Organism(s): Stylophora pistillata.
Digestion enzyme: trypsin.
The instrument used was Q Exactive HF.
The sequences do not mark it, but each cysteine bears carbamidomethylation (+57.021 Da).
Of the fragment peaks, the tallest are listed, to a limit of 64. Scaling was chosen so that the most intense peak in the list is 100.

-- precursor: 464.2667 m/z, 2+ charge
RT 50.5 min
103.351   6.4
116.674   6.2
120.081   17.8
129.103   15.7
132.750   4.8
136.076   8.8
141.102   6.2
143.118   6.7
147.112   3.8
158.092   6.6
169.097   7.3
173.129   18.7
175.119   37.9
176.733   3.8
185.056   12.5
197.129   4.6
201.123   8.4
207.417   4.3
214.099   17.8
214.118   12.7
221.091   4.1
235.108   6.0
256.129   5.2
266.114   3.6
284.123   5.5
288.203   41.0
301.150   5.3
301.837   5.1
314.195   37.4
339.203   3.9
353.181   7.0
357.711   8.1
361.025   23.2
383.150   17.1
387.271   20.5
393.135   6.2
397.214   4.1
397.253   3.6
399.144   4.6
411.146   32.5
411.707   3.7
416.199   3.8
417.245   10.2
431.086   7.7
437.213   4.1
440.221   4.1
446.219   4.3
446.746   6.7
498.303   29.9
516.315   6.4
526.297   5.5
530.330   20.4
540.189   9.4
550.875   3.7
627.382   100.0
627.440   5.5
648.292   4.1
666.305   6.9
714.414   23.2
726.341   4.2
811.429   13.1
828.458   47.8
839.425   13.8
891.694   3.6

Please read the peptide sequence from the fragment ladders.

Precursor (2+) at m/z 464.2667: neutral mass 926.519 Da.

y ladder as read from the C-terminus, with water plus a proton (19.018) as the base:
y1 175.119: +156.101 = R
y2 288.203: +113.084 = L/I
y3 417.245: +129.042 = E
y4 530.330: +113.085 = L/I
y5 627.382: +97.052 = P
y6 714.414: +87.032 = S
y7 828.458: +114.044 = N
Interval from the last y ion to the full peptide (MH+): 99.07 = V

b ions: N-terminus first, starting mass one proton (1.007):
b2 214.118: +213.111 = maybe G + R, or N + V; order not shown
b3 301.150: +87.032 = S

Answer: the peptide is VNSPLELR, with calculated mass 926.519 Da. Note that the steps do not separate L from I.

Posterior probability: 99%
Labelled peaks:
y1: 175.119
y2: 288.203
y3: 417.245
y4: 530.330
y5: 627.382
y5++: 314.195
y6: 714.414
y6++: 357.711
y7: 828.458
b2: 214.118
b3: 301.150
y1-NH3: 158.092
y7-NH3: 811.429
b3-NH3: 284.123